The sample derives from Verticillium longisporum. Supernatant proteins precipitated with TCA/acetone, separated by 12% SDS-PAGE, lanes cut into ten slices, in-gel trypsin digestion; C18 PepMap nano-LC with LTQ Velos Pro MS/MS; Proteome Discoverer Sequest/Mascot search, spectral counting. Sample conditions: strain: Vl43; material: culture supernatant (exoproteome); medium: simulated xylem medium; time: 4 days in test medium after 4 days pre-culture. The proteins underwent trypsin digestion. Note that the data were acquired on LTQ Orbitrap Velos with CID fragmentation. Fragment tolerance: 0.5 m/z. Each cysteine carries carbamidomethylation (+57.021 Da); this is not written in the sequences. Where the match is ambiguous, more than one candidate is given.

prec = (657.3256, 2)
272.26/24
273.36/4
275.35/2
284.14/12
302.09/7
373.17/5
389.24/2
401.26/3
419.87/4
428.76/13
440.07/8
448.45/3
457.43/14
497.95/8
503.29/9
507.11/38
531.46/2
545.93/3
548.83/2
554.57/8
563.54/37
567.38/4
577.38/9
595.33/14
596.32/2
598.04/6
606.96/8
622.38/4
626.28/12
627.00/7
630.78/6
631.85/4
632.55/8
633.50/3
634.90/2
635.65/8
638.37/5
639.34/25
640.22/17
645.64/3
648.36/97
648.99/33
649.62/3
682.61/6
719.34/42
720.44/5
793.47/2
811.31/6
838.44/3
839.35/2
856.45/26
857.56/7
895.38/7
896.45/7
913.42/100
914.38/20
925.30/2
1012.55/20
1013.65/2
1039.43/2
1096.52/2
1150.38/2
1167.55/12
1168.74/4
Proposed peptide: TSLVGHSENNGAK (prob. 99%)
PTMs: none; Error: -0.4 ppm; Bonds covered: 11 of 12; Precursor neutral mass: 1312.637 Da; Residues the ladder does not order: S7-E8
Fragment assignments: 913.42 [y9], 648.36 [prec-H2O++], 719.34 [y7], 507.11 [y10++], 563.54 [y11++], 856.45 [y8], 914.38 [y9 iso1], 1012.55 [y10], 595.33 [b6], 457.43 [y9++], 428.76 [y8++], 284.14 [b3-H2O], 1167.55 [b12], 503.29 [y5], 577.38 [b6-H2O], 606.96 [y12++], 497.95 [y10-H2O++], 857.56 [y8 iso1], 895.38 [y9-H2O], 302.09 [b3], 811.31 [b8], 720.44 [y7 iso1], 373.17 [a4], 567.38 [a6], 1168.74 [b12 iso1], 401.26 [b4], 838.44 [y8-H2O], 1039.43 [b10], 1096.52 [b11], 596.32 [b6 iso1], 1013.65 [y10 iso1], 793.47 [b8-H2O], 389.24 [y4]